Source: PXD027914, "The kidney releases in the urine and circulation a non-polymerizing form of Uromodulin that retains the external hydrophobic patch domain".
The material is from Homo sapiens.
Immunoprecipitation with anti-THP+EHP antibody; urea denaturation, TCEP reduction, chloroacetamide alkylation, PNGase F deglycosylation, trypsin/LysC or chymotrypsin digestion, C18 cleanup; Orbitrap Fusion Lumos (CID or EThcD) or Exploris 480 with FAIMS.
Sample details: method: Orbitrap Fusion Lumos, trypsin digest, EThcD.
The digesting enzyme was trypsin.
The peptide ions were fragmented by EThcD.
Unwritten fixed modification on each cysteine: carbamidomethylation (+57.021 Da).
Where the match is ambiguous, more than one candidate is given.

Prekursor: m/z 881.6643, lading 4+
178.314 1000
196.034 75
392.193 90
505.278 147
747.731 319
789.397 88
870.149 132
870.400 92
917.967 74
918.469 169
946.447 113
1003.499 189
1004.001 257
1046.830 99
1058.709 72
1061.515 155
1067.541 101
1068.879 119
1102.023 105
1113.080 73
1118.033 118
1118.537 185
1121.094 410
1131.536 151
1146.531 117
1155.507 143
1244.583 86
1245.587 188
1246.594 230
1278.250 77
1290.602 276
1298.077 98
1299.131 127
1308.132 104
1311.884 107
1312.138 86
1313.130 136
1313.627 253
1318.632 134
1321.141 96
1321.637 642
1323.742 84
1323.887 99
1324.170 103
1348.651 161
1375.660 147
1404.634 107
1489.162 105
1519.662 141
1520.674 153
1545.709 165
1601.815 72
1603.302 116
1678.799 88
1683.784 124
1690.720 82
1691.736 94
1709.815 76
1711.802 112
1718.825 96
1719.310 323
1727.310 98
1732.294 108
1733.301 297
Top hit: ADPSLWCVSAWNDNGKEQM(ox)VDASRPELLYR
Chance of being right: 90%
Other contenders: none found
Elemental formula: C152H231N43O50S2; Theoretical neutral mass: 3522.6296 Da; Matched intensity: 27%; Neutral mass: 3522.628 Da
Fragment matches: 789.397 z13^2, 917.967 z15^2, 946.447 c8, 1003.499 z17^2, 1004.001 z17^2 iso1, 1118.033 z19^2, 1118.537 z19^2 iso1, 1245.587 y21-H2O^2, 1246.594 z21^2, 1290.602 c11, 1298.077 c23^2, 1404.634 c12, 1489.162 c26^2, 1519.662 c13, 1520.674 c13 iso1, 1545.709 c27^2, 1683.784 c29^2, 1690.720 c15, 1691.736 c15 iso1